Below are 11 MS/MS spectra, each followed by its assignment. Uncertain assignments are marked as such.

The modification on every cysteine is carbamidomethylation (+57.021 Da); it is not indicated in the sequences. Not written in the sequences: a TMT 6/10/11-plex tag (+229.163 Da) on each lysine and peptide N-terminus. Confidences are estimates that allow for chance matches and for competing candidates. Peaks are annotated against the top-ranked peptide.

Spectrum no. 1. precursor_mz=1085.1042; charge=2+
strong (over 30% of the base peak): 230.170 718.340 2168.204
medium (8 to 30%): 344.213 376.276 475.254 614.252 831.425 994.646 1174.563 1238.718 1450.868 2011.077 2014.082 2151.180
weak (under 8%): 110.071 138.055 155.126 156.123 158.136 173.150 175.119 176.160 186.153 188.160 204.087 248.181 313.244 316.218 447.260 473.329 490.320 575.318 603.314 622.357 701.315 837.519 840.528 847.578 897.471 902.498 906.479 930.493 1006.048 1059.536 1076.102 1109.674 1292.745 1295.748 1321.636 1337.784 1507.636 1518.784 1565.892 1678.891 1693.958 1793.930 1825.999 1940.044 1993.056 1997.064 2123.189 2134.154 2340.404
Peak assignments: y1 +K = 376.276, y2 +N = 490.320, y3 +K = 847.578, y4 +F = 994.646, y5 +D = 1109.674, y6 +E = 1238.718, y7 +V = 1337.784, y8 +L = 1450.868, y9 +D = 1565.892, y10 +Q = 1693.958, b1 +N = 344.213, b2 +M = 475.254, b3 +Q = 603.314, b4 +D = 718.340, b5 +L = 831.425, b6 +V = 930.493, b7 +E = 1059.536, b8 +D = 1174.563, b9 +F = 1321.636, b10 +K = 1678.891, b4-NH3 = 701.315, a1 = 316.218, a2 = 447.260, a3 = 575.318, a6 = 902.498, precursor = 2168.204, whole tag = 230.170
Interpretation: NMQDLVEDFKNK picked at isotope +1
Confidence: 0.99
Elemental formula: C87[13C]12H161N20[15N]3O28S; Monoisotopic mass: 2167.1916 Da; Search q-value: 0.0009

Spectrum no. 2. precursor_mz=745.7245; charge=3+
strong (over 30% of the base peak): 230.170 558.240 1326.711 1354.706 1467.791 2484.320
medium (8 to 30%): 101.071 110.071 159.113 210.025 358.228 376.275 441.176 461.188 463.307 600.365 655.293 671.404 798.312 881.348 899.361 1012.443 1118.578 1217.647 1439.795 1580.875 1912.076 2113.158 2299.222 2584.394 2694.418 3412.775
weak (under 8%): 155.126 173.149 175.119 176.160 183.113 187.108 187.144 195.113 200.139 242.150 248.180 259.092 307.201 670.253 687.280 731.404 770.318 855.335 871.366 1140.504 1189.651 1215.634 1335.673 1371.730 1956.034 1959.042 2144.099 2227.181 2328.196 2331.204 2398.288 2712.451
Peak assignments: y4 = 461.188, y5 +P = 558.240, y6 +P = 655.293, b8 = 1118.578, b9 +V = 1217.647, b10 +H = 1354.706, b11 +L = 1467.791, b12 +L = 1580.875, y2-H2O = 259.092, a9 = 1189.651, a10 = 1326.711, a11 = 1439.795, immonium H = 110.071, whole tag = 230.170
Interpretation: SGNTFRPEVHLLPPPSEE
Confidence: 0.90
Elemental formula: C97[13C]4H156N25[15N]O31; Monoisotopic mass: 2234.1534 Da; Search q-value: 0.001

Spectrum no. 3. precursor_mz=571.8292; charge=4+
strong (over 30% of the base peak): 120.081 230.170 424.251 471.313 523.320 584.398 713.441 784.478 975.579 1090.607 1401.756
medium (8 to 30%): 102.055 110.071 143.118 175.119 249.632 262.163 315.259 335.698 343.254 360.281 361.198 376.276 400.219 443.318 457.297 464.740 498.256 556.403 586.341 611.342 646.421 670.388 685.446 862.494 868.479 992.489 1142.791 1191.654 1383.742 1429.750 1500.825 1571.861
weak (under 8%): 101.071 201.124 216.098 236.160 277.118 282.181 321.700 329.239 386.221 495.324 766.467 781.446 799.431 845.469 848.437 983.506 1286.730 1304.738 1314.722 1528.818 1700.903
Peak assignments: y1 +K = 376.276, y3 +NR = 646.421, y5 +SE = 862.494, y6 +L = 975.579, y7 +D = 1090.607, y8 +T = 1191.654, y9 +I = 1304.738, y10 +N(-nh3) = 1401.756, y11 +V = 1500.825, y12 +A = 1571.861, y13 +E = 1700.903, b1 +L = 343.254, b2 +Q = 471.313, b3 +L = 584.398, b4 +E = 713.441, b5 +A = 784.478, y5-NH3 = 845.469, y9-H2O = 1286.730, y10-H2O = 1383.742, b5-H2O = 766.467, a1 = 315.259, a2 = 443.318, a3 = 556.403, a4 = 685.446, LS internal = 201.124, immonium Q = 101.071, immonium E = 102.055, whole tag = 230.170
Interpretation: LQLEAVN(-nh3)ITDLSENRK
Confidence: 0.75
Runners-up: other, 0.25

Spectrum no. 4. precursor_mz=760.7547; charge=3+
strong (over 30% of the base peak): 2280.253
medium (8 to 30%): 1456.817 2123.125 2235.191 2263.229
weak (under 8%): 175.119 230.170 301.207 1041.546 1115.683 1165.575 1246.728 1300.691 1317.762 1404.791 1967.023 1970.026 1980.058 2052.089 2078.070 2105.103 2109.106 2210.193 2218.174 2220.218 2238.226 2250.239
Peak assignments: y1 +R = 175.119, y11 = 1165.575, y16 = 1980.058, b1 +A = 301.207, b6 = 1115.683, b7 +M = 1246.728, b8 +A = 1317.762, b9 +S = 1404.791, precursor = 2280.253, whole tag = 230.170
Interpretation: ALSKQEMASASSSQR(me2)GR
Confidence: 0.35
Runners-up: other, 0.65

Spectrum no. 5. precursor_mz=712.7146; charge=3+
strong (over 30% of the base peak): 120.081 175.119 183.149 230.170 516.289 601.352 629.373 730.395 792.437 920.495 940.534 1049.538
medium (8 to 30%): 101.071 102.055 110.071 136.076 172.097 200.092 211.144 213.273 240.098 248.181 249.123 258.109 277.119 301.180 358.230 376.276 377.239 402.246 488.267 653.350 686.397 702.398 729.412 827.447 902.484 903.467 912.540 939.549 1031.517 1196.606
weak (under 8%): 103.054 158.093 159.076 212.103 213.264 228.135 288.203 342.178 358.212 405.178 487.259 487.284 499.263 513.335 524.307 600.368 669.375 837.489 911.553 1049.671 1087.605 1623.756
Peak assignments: nothing assigned
Interpretation: not identified

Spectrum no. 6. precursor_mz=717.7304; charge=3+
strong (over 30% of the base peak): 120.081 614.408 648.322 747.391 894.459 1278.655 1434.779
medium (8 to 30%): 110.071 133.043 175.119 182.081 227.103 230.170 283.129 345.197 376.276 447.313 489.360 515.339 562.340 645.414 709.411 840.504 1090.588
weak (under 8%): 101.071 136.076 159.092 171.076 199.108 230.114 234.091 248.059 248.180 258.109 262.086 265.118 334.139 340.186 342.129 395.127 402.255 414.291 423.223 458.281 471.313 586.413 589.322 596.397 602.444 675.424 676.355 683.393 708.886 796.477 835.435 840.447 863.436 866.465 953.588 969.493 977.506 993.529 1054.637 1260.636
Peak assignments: y1 +K = 376.276, y2 +A = 447.313, y3 +D = 562.340, y4 +F = 709.411, y5 +M = 840.447, y6 +Q(deam) = 969.493, b2 +AL = 414.291, b3 +T = 515.339, b4 +V = 614.408, b6 +PE = 840.504, b7 +L = 953.588, b8 +T = 1054.637, b4-H2O = 596.397, a4 = 586.413, FDA internal = 334.139, PEL internal = 340.186, immonium Q = 101.071, immonium F = 120.081, whole tag = 230.170
Interpretation: ALTVPELTQQ(deam)MFDAK
Confidence: 0.90
Runners-up: ALTVPELTQ(deam)QMFDAK, 0.05
Same sequence; the site is what is uncertain.
Elemental formula: C91[13C]8H161N19[15N]2O29S; Monoisotopic mass: 2150.1699 Da; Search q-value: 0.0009

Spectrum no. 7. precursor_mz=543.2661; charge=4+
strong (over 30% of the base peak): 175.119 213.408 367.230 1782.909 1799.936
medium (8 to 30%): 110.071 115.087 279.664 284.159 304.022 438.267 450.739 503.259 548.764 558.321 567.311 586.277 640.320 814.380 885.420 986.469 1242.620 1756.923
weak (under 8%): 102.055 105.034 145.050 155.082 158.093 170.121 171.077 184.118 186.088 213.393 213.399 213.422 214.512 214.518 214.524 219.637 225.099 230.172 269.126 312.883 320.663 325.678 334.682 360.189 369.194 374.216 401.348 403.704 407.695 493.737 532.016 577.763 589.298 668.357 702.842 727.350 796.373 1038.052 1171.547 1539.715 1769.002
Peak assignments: y1 +R = 175.119, y3 +QA = 374.216, y4 +E = 503.259, y5 +H = 640.320, y5^2 = 320.663, y6 +S = 727.350, y7 +S = 814.380, y7^2 = 407.695, y8 +A = 885.420, y9 +T = 986.469, y9^2 = 493.737, b1 +H = 367.230, b1^2 = 184.118, b2 +A = 438.267, b2^2 = 219.637, b3 +E = 567.311, b3^2 = 284.159, b4 +T = 668.357, b4^2 = 334.682, y1-NH3 = 158.093, y7-H2O = 796.373, y11-H2O^2 = 577.763, b4-H2O^2 = 325.678, b5-H2O^2 = 369.194, immonium E = 102.055, immonium H = 110.071, whole tag = 230.172
Interpretation: HAETSSRGQ(deam)TASSHEQAR
Confidence: 0.60
Runners-up: HAETSSRGQTASSHEQAR picked at isotope +1, 0.30
Either deamidation, or the instrument picked a heavier isotope.

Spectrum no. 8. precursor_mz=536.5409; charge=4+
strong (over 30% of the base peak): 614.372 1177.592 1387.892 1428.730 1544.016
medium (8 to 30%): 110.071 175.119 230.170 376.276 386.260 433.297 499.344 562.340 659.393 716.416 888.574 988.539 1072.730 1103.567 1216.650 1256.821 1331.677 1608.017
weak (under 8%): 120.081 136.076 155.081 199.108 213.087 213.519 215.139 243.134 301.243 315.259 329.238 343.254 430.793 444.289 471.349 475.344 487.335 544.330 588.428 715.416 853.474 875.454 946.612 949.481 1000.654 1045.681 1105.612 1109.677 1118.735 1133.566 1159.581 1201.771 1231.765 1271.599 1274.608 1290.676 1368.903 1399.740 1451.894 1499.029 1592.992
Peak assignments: y1 +K = 376.276, y2 +G = 433.297, y3 +E = 562.340, y4 +P = 659.393, y5 +G = 716.416, y6 +H = 853.474, y8 +D(na)I = 1103.567, y9 +I = 1216.650, y10 +D = 1331.677, y11 +P = 1428.730, b1 +V = 329.238, b2 +G = 386.260, b3 +I = 499.344, b4 +D = 614.372, b5 +T = 715.416, b9 = 1177.592, b10 +I = 1290.676, y3-H2O = 544.330, b9-H2O = 1159.581, a1 = 301.243, a3 = 471.349, GP internal = 155.081, TP internal = 199.108, PD internal = 213.087, immonium H = 110.071, whole tag = 230.170
Interpretation: VGIDTPDIDIHGPEGK with a sodium ion in place of a proton (+21.982 Da); the site is not settled
Confidence: 0.90

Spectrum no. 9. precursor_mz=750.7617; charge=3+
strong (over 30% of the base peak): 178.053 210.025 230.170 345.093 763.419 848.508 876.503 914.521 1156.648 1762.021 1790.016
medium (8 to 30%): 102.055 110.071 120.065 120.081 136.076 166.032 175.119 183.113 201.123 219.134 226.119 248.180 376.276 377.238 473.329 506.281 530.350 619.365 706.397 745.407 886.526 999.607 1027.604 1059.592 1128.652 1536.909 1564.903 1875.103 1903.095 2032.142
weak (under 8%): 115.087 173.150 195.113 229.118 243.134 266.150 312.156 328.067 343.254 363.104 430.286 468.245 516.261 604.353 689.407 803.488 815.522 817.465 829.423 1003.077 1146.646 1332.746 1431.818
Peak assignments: y1 +T = 120.065, y2 +V = 219.134, b1 +F = 377.238, b2 +E = 506.281, b3 +L = 619.365, b13 = 1564.903, b15 +PQ = 1790.016, b16 +I = 1903.095, b17 +E = 2032.142, y1-H2O = 102.055, y2-H2O = 201.123, a13 = 1536.909, a15 = 1762.021, a16 = 1875.103, PPA internal = 266.150, PQIE internal = 468.245, immonium F = 120.081, whole tag = 230.170
Interpretation: FELTGIPPAPRGVPQIEVT
Confidence: 0.65
Runners-up: other, 0.35

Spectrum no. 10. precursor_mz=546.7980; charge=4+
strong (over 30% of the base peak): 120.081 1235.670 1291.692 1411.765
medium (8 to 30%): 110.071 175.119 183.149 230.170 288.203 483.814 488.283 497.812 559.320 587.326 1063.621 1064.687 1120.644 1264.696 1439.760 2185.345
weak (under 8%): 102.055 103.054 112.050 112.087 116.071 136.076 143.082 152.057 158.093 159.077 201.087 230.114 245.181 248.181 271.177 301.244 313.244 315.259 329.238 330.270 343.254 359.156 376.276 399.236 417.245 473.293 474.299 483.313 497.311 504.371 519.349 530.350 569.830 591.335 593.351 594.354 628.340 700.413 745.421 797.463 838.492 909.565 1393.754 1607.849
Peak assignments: y1 +R = 175.119, y2 +L = 288.203, y3 +E = 417.245, y4 +A = 488.283, y5 +A = 559.320, y7 +VS = 745.421, b1 +V = 329.238, b3 +FD = 591.335, b5 +KD = 1063.621, b6 +G = 1120.644, b7 +N(deam) = 1235.670, b9 +GF = 1439.760, y1-NH3 = 158.093, y2-NH3 = 271.177, y3-H2O = 399.236, y6-H2O = 628.340, b11-H2O = 1607.849, a1 = 301.244, a9 = 1411.765, SAA internal = 230.114, SAAE internal = 359.156, immonium E = 102.055, immonium R-NH3 = 112.087, immonium F = 120.081, whole tag = 230.170
Interpretation: VFDKDGN(deam)GFVSAAELR
Confidence: 0.90
Elemental formula: C92[13C]8H156N22[15N]2O30; Monoisotopic mass: 2183.1628 Da

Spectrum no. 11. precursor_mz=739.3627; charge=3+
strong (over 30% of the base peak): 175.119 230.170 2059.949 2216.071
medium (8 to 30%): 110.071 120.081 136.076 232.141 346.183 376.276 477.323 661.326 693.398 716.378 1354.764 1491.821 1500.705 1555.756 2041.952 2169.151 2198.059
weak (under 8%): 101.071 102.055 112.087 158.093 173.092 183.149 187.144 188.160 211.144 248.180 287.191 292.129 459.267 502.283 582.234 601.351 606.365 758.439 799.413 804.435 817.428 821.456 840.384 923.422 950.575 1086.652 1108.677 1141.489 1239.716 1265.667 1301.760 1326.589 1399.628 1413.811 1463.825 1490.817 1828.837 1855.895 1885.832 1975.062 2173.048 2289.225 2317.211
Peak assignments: nothing assigned
Interpretation: no reliable match

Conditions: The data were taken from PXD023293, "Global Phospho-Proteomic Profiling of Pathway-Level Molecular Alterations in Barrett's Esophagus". Sample species: Homo sapiens. The protease used was trypsin. Measured on Q Exactive HF-X. The software merged each recognised isotope cluster into one peak at charge 1.